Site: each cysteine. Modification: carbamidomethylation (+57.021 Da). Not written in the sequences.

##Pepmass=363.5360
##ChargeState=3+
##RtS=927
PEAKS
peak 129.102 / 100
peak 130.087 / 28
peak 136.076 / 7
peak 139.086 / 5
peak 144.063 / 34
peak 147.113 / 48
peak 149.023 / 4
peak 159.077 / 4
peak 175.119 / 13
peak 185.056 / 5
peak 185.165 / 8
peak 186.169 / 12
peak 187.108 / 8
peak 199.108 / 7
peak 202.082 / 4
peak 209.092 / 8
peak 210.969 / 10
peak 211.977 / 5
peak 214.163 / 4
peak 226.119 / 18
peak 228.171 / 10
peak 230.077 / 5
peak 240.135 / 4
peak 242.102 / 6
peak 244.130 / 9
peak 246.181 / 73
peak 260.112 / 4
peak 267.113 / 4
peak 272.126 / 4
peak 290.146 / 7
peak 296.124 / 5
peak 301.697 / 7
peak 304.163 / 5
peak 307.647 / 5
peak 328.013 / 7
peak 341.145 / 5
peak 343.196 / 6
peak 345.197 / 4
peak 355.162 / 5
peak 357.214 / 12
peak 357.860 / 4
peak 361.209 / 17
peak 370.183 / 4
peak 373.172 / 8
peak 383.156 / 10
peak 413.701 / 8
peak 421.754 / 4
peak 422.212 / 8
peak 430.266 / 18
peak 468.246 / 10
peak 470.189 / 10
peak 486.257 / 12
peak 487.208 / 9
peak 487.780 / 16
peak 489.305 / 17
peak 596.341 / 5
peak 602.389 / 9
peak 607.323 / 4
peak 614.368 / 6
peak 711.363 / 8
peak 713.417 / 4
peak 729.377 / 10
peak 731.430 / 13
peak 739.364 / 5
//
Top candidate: NDKEIKDVK
Match probability: 99%
Alternative assignments: nothing close
Formula: C46H81N13O17 | Precursor mass error: -1.1 ppm | Explained intensity: 63% | From protein: Cell adhesion molecule 2 (CADM2, Q8N3J6) | Position in protein: 162-170 | Species: Homo sapiens | Measured neutral mass: 1087.586 Da
Explained peaks: 147.113 y1 | 246.181 y2 | 361.209 y3 | 489.305 y4 | 602.389 y5 | 301.697 y5²⁺ | 731.430 y6 | 430.266 y7²⁺ | 487.780 y8²⁺ | 230.077 b2 | 422.212 b7²⁺ | 129.102 y1-H2O | 130.087 y1-NH3 | 228.171 y2-H2O | 343.196 y3-H2O | 713.417 y6-H2O | 357.214 y6-H2O²⁺ | 421.754 y7-NH3²⁺ | 341.145 b3-NH3 | 470.189 b4-NH3 | 711.363 b6-NH3 | 413.701 b7-NH3²⁺ | 202.082 a2 | 357.860 precursor-NH3³⁺ | 244.130 DK internal | 355.162 DKE-H2O internal | 373.172 DKE internal | 486.257 DKEI internal

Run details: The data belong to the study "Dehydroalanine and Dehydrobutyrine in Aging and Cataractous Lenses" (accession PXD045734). Derived from Homo sapiens. The sample: material: lens fiber cells; extract: urea-insoluble fraction. Protein digestion was performed with trypsin. Instrument: Q Exactive, HCD.